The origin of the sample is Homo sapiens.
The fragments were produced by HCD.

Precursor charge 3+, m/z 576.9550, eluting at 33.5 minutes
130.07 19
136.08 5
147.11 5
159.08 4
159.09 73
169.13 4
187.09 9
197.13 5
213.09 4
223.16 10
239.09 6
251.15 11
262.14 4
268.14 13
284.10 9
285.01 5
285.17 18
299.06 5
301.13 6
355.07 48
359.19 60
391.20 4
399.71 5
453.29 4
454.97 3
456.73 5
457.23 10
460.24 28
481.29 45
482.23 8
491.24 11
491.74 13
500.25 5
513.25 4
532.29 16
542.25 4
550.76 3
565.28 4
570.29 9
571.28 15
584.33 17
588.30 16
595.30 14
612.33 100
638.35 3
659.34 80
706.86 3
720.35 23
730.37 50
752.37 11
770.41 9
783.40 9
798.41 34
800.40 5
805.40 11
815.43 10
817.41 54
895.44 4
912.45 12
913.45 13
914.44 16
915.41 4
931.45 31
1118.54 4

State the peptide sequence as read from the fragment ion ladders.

The neutral mass is 1727.843 Da for the 3+ precursor at m/z 576.9550.

We read the y series from the C-terminus, starting from water plus a proton (19.018):
y1 147.11: +128.09 = K
y2 262.14: +115.03 = D
y3 359.19: +97.05 = P
y4 460.24: +101.05 = T
y5 588.30: +128.06 = Q
y6 659.34: +71.04 = A
y7 730.37: +71.03 = A
y8 817.41: +87.04 = S
y9 931.45: +114.04 = N
From the last y ion up to MH+: 797.40 = a gap of unknown composition

b-ion series, N-terminus onward, starting at 1.007 (a proton):
b2 285.17: +284.16 = tentatively Q + R, order unknown
b4 481.29: +196.12 = tentatively P + V, order unknown
b5 612.33: +131.04 = M
b6 798.41: +186.08 = W
b7 912.45: +114.04 = N

The steps fix [284.16 Da][196.12 Da]MWNSAAQTPDK, where a mass stands for residues that they leave open.

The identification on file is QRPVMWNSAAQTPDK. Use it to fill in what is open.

- QR: calculated 284.160, observed 284.16
- PV: calculated 196.121, observed 196.12
Total: 1727.841 Da calculated, 1727.843 Da from the precursor.

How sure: 99%
Annotation:
* 147.11 = y_1
* 159.08 = int SA
* 159.09 = imm(W)
* 169.13 = int PV-CO
* 197.13 = int PV
* 213.09 = int PD
* 262.14 = y_2
* 268.14 = b_2-NH3
* 285.17 = b_2
* 301.13 = int WN
* 359.19 = y_3
* 399.71 = b_6(2+)
* 453.29 = a_4
* 456.73 = b_7(2+)
* 457.23 = y_9-H2O(2+)
* 460.24 = y_4
* 481.29 = b_4
* 482.23 = y_13(3+)
* 491.24 = b_8-H2O(2+)
* 491.74 = b_8-H2O(2+) M+1
* 500.25 = b_8(2+)
* 550.76 = y_10-NH3(2+)
* 570.29 = y_5-H2O
* 571.28 = b_10(2+)
* 584.33 = a_5
* 588.30 = y_5
* 595.30 = b_5-NH3
* 612.33 = b_5
* 659.34 = y_6
* 730.37 = y_7
* 770.41 = a_6
* 798.41 = b_6
* 817.41 = y_8
* 912.45 = b_7
* 913.45 = y_9-H2O
* 931.45 = y_9